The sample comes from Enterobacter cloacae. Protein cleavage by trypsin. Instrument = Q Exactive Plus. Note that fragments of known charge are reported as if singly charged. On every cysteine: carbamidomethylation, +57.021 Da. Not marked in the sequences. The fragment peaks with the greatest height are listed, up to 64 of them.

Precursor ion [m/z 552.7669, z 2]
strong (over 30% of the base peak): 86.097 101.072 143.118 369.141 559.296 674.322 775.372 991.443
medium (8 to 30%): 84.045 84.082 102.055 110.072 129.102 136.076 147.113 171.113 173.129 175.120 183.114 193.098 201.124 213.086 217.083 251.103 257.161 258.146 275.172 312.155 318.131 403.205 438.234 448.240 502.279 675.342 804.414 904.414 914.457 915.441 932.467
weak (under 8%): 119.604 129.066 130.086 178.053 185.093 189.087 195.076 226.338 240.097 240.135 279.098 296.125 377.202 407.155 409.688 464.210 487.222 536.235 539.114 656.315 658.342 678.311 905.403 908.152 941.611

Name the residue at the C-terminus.
R (arginine).

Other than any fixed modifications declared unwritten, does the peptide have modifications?
Modifications to report: none.

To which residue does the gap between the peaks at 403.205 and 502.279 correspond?
Delta = 99.074; match: valine (V) (residue mass 99.068).

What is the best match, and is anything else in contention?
{"ISETDGVNNR": 0.99}

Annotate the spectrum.
84.045 [immonium E-H2O]; 86.097 [immonium L/I]; 102.055 [immonium E]; 173.129 [a2]; 175.120 [y1]; 183.114 [b2-H2O]; 189.087 [SE-CO internal]; 201.124 [b2]; 217.083 [SE internal]; 312.155 [b3-H2O]; 318.131 [SET internal]; 403.205 [y3]; 487.222 [y9-H2O(2+)]; 502.279 [y4]; 559.296 [y5]; 656.315 [y6-H2O]; 674.322 [y6]; 775.372 [y7]; 904.414 [y8]; 991.443 [y9]

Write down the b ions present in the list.
b2.